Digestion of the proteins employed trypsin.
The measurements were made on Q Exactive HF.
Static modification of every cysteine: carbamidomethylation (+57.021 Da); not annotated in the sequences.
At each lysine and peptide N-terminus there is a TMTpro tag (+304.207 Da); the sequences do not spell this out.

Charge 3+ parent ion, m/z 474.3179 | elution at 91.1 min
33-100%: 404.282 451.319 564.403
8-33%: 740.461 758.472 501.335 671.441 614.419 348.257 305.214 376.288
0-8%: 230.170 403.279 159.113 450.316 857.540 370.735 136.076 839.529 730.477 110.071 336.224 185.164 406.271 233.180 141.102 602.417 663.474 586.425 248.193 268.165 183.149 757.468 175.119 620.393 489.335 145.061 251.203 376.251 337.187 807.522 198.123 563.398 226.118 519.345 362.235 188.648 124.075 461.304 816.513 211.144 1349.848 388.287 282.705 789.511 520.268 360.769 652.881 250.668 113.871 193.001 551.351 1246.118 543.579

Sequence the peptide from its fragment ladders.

For precursor m/z 474.3179 and charge 3+: neutral mass 1419.932 Da.

The y series is read from the C-terminus and starts from water plus a proton (19.018):
y1 451.319: +432.301 = K(+304.21)
y2 564.403: +113.084 = L/I
y3 663.474: +99.071 = V
y5 807.522: +144.048 = a gap that fits G + S (order open)
Last y ion to MH+: 613.42 = a gap, not read here

Take a proton (1.007) as the start and read the b series from the N-terminus:
b1 404.282: +403.275 = V with the terminal +304.21
b2 501.335: +97.053 = P
b3 614.419: +113.084 = L/I
b4 671.441: +57.022 = G
b5 758.472: +87.031 = S
b6 857.540: +99.068 = V
From the final b ion to the whole peptide (MH+ minus water): 545.39 = a gap that fits K(+304.21) + L/I (order open)

Spectrum assigned to VPLGSVIK (calc. 1419.931 Da). These steps cannot tell L from I.

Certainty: very high, 99%
Peak assignments:
145.061 internal GS
183.149 internal PL-28
211.144 internal PL
268.165 internal PLG
282.705 y(2)(2+)
305.214 whole tag
376.288 a(1)
404.282 b(1)
451.319 y(1)
501.335 b(2)
564.403 y(2)
586.425 a(3)
614.419 b(3)
663.474 y(3)
671.441 b(4)
730.477 a(5)
740.461 b(5)-18
758.472 b(5)
789.511 y(5)-18
807.522 y(5)
839.529 b(6)-18
857.540 b(6)